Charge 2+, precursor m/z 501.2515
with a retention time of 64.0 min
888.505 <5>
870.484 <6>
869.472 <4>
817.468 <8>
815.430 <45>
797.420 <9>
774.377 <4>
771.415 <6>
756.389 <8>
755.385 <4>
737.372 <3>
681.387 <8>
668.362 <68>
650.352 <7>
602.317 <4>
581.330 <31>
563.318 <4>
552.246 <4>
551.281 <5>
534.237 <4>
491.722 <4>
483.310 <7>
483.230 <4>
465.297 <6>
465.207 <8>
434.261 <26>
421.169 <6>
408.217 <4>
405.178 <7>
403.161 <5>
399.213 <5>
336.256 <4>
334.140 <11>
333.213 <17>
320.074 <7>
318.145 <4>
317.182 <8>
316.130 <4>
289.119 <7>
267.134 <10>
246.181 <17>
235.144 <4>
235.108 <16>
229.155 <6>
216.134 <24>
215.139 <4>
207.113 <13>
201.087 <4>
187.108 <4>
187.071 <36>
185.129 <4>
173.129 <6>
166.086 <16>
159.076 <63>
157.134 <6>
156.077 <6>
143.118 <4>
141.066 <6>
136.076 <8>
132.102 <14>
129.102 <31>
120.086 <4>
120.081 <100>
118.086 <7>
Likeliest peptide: DAFSFTSKV 0.99
Chemical formula: C46H68N10O15; Theoretical neutral mass: 1000.4866 Da; Intensity explained: 67%; Cleavages seen: 7 of 8; Source protein: Histone deacetylase 8 (HDAC8, Q9BY41); Species: Homo sapiens; Neutral mass: 1000.488 Da
Assignments:
888.505 <5> [none]
870.484 <6> [none]
869.472 <4> [none]
817.468 <8> [none]
815.430 <45> [y7]
797.420 <9> [y7-18]
774.377 <4> [none]
771.415 <6> [none]
756.389 <8> [none]
755.385 <4> [none]
737.372 <3> [none]
681.387 <8> [none]
668.362 <68> [y6]
650.352 <7> [y6-18]
602.317 <4> [none]
581.330 <31> [y5]
563.318 <4> [y5-18]
552.246 <4> [none]
551.281 <5> [none]
534.237 <4> [none]
491.722 <4> [none]
483.310 <7> [none]
483.230 <4> [none]
465.297 <6> [none]
465.207 <8> [none]
434.261 <26> [y4]
421.169 <6> [b4]
408.217 <4> [y7^2]
405.178 <7> [none]
403.161 <5> [b4-18]
399.213 <5> [y7-18^2]
336.256 <4> [none]
334.140 <11> [b3]
333.213 <17> [y3]
320.074 <7> [none]
318.145 <4> [none]
317.182 <8> [internal-TSK]
316.130 <4> [b3-18]
289.119 <7> [none]
267.134 <10> [none]
246.181 <17> [y2]
235.144 <4> [none]
235.108 <16> [internal-FS]
229.155 <6> [y2-17]
216.134 <24> [internal-SK]
215.139 <4> [none]
207.113 <13> [internal-FS-28]
201.087 <4> [none]
187.108 <4> [none]
187.071 <36> [b2]
185.129 <4> [none]
173.129 <6> [none]
166.086 <16> [none]
159.076 <63> [a2]
157.134 <6> [none]
156.077 <6> [none]
143.118 <4> [none]
141.066 <6> [none]
136.076 <8> [none]
132.102 <14> [none]
129.102 <31> [none]
120.086 <4> [none]
120.081 <100> [F immonium]
118.086 <7> [y1]

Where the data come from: Source organism: Homo sapiens. Experimental condition: extract: HLA-I bound peptides (immunoprecipitation). The peptides under study were measured in the absence of a protease digestion step. For these measurements the instrument was Orbitrap Fusion Lumos and fragmentation was done by HCD.